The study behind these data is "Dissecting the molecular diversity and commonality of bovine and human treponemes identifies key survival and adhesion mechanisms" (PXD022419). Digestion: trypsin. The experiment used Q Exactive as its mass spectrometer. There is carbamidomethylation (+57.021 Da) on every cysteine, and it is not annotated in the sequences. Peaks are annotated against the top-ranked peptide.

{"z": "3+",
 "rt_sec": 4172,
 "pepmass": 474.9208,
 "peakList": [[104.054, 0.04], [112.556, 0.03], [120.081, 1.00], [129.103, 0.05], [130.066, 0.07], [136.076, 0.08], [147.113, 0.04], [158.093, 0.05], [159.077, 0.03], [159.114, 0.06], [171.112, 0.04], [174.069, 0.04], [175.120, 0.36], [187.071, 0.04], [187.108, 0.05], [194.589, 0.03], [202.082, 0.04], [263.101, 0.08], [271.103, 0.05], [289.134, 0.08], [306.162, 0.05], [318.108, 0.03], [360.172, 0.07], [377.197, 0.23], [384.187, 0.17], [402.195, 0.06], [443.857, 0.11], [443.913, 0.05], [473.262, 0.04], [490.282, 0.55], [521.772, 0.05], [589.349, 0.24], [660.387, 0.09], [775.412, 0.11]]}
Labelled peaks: 175.120 = y1 | 306.162 = y2 | 377.197 = y3 | 490.282 = y4 | 589.349 = y5 | 660.387 = y6 | 775.412 = y7 | 187.108 = b2 | 158.093 = y1-NH3 | 289.134 = y2-NH3 | 360.172 = y3-NH3 | 159.114 = a2 | 159.077 = internal-DA-CO | 171.112 = internal-AV | 187.071 = internal-DA | 202.082 = internal-SGG | 263.101 = internal-FD | 104.054 = M immonium | 120.081 = F immonium
Potential peptides:
1. VSGGSLFDAVIAMR (very strong)
Mods: none
Share of listed intensity explained: 78%
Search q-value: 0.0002
Observed mass: 1421.741 Da